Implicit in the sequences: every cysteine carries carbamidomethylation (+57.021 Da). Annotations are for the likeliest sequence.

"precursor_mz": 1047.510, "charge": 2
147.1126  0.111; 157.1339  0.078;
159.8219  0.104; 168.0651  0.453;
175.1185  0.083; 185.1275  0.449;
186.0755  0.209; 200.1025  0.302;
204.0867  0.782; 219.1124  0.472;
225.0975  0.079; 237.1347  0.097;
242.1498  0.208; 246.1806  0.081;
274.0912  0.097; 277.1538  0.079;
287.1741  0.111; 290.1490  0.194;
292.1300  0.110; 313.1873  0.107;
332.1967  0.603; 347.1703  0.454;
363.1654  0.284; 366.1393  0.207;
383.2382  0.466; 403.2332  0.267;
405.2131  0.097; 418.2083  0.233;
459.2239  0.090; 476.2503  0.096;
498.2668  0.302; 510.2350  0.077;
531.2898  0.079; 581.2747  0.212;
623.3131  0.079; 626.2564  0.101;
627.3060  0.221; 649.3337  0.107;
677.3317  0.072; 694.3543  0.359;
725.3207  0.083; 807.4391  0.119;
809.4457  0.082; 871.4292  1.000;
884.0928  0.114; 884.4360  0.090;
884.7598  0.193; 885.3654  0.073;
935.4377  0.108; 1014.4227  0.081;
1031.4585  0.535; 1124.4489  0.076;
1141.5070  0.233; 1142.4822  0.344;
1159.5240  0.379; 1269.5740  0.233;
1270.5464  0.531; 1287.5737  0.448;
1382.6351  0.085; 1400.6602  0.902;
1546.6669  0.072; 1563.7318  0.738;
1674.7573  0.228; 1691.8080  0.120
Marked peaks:
m/z 147.11: y1
m/z 157.13: a2
m/z 185.13: b2
m/z 200.10: int(AQ)
m/z 219.11: int(AF)
m/z 237.13: int(HV)
m/z 242.15: int(LQ)
m/z 246.18: y2
m/z 277.15: int(YL)
m/z 290.15: int(AFA)
m/z 292.13: int(QY)
m/z 332.20: b3
m/z 347.17: int(FAQ)
m/z 363.17: int(AQY)
m/z 383.24: y3
m/z 403.23: b4
m/z 405.21: int(QYL)
m/z 418.21: int(AFAQ)
m/z 476.25: int(AQYL)
m/z 498.27: y4
m/z 510.24: int(FAQY)
m/z 531.29: b5
m/z 626.26: int(PFEDH)
m/z 627.31: y5
m/z 677.33: b6-NH3
m/z 694.35: b6
m/z 725.32: int(PFEDHV)
m/z 807.44: b7
m/z 871.43: y7
m/z 1031.46: y8
m/z 1141.51: y9-H2O
m/z 1142.48: y9-NH3
m/z 1159.52: y9
m/z 1269.57: y10-H2O
m/z 1270.55: y10-NH3
m/z 1287.57: y10
m/z 1400.66: y11
m/z 1563.73: y12
m/z 1674.76: y13-NH3
Matches:
1. IAFAQYLQQCPFEDHVK (prob. 0.99)
Calculated monoisotopic mass: 2093.0040 Da; Cleavages seen: 14 of 16; From protein: Albumin (ALB, P02768); Position in protein: 49-65; Taxon: Homo sapiens; Neutral mass: 2093.005 Da; Specificity: one end was not made by the enzyme; Residues whose order the peaks leave open: I1-A2, P11-F12

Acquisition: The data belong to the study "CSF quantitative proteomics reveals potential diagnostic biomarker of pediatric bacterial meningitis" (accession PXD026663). Sampled organism(s): Homo sapiens. Recorded for this sample: material: cerebrospinal fluid. The proteins were cleaved with trypsin. The instrument in this experiment was Q Exactive. The peak lists were processed by MaxQuant, which moves fragments of known charge to their 1+ m/z.